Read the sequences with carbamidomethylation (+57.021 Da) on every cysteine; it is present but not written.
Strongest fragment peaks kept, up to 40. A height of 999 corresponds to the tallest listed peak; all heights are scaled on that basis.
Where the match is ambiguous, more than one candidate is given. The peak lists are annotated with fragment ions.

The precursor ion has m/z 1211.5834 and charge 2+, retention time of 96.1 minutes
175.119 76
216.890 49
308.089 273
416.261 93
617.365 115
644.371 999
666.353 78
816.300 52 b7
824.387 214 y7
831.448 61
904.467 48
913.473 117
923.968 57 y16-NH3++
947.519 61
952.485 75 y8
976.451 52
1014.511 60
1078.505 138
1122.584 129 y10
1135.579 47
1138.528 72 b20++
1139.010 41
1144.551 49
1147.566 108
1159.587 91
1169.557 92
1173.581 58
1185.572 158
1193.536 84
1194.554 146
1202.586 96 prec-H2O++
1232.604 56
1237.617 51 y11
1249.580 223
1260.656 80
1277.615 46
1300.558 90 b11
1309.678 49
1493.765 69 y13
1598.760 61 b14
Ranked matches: {"NEEADQEIKQDGIKPEENAHK": "strong, 90%"}
Chemical formula: C100H160N30O40; Monoisotopic mass: 2421.1408 Da; Explained intensity: 21%; Bond coverage: 7 of 20; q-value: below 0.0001; Source protein: Neuromodulin (gap43, A0A8M1P7P8); Position in protein: 14-34; Taxon: Danio rerio; Neutral mass: 2421.152 Da; Order not fixed by the main ion series: N1-E7, K9-Q10, G12-I13, P15-H20

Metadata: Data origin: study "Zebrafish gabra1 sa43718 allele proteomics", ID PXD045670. Origin (species): Danio rerio. Conditions of this sample: material: whole brain homogenate. The sample was digested using trypsin. Measurements were performed with Q Exactive as the instrument.